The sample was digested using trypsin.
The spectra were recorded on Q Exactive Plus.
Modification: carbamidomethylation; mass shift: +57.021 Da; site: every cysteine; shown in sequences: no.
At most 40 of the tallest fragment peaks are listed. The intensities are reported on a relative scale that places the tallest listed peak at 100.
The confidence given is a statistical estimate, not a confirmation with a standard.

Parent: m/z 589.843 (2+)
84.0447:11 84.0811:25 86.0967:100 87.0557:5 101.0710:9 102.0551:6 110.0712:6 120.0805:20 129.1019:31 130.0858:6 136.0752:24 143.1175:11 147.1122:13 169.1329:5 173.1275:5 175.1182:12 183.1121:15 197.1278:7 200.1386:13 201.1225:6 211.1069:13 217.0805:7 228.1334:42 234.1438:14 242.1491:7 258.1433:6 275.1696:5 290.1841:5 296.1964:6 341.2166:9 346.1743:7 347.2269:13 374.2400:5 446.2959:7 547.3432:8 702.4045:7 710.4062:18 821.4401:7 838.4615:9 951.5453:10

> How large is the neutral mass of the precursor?
A neutral mass of 1177.671 Da follows from (m/z − 1.00728) × 2.

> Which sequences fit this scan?
LNLQYTVLSK
Reliability: 99%
Other possibilities: none close

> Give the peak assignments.
86.0967 = L/I immonium | 228.1334 = b2 | 129.1019 = y1-H2O | 84.0811 = K-NH3 immonium | 136.0752 = Y immonium | 710.4062 = y6 | 183.1121 = int(TV-H2O) | 234.1438 = y2 | 200.1386 = a2 | 211.1069 = b2-NH3 | 347.2269 = y3 | 147.1122 = y1 | 84.0447 = Q-NH3 immonium | 951.5453 = y8 | 838.4615 = y7 | 101.0710 = Q immonium | 341.2166 = b3 | 547.3432 = y5 | 821.4401 = y7-NH3 | 242.1491 = int(LQ) | 446.2959 = y4 | 201.1225 = int(TV) | 130.0858 = y1-NH3 | 173.1275 = int(TV-CO) | 87.0557 = N immonium